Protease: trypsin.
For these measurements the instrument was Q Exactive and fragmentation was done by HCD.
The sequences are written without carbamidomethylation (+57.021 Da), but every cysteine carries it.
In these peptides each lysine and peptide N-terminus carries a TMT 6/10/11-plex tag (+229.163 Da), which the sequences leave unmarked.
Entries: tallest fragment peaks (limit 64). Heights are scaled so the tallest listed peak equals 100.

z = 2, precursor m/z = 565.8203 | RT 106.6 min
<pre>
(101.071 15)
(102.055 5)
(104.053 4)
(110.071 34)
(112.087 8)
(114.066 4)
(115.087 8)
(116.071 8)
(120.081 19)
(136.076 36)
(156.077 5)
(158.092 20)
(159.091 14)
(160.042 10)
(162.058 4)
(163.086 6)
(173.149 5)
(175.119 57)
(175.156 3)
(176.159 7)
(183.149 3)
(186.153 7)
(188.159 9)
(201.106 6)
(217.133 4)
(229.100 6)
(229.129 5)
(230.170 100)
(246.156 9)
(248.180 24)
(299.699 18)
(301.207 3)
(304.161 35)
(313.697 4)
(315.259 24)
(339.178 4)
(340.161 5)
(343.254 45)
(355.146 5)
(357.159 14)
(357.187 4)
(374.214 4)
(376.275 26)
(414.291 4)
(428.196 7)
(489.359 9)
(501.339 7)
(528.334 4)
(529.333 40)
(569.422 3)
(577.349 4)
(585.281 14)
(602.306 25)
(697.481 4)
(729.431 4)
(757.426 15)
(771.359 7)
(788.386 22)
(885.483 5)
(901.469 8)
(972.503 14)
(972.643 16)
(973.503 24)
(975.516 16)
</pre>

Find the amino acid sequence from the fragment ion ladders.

Taking the precursor at m/z 565.8203 with its charge of 2+, we get a neutral mass of 1129.626 Da.

y ladder (C-terminus first), start = water + proton (19.018):
y1 175.119: +156.101 = R
y2 246.156: +71.037 = A
y3 374.214: +128.058 = Q
y5 602.306: +228.092 = a gap (could be D + L/I, or E + V, or M + P, or N + N, in either order)
y6 788.386: +186.080 = W
From the last y ion to the intact peptide (MH+): 342.25 = L/I with the terminal +229.16

The b ions, taken from the N-terminus, build up from a proton (1.007):
b1 343.254: +342.247 = L/I with the terminal +229.16
b2 529.333: +186.079 = W
b4 757.426: +228.093 = a gap (could be D + L/I, or E + V, or M + P, or N + N, in either order)
b5 885.483: +128.057 = Q
How far from the last b ion to MH+ minus water? 227.14 = a gap (could be A + R, or L/I + N, or Q + V, in either order)

That gives LW[gap 228.093]QAR; these steps do not settle the rest. I and L are not distinguished.

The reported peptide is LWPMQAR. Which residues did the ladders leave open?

228.093: PM, 228.093 by calculation
The peptide's calculated mass is 1129.627 Da.

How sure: very high
Ions assigned:
- 101.071: imm. Q
- 104.053: imm. M
- 112.087: imm. R-NH3
- 158.092: y_1-NH3+
- 159.091: imm. W
- 175.119: y_1+
- 229.129: y_2-NH3+
- 230.170: whole tag
- 246.156: y_2+
- 315.259: a_1+
- 343.254: b_1+
- 357.159: internal PMQ
- 357.187: y_3-NH3+
- 374.214: y_3+
- 428.196: internal PMQA
- 501.339: a_2+
- 529.333: b_2+
- 585.281: y_5-NH3+
- 602.306: y_5+
- 729.431: a_4+
- 757.426: b_4+
- 771.359: y_6-NH3+
- 788.386: y_6+
- 885.483: b_5+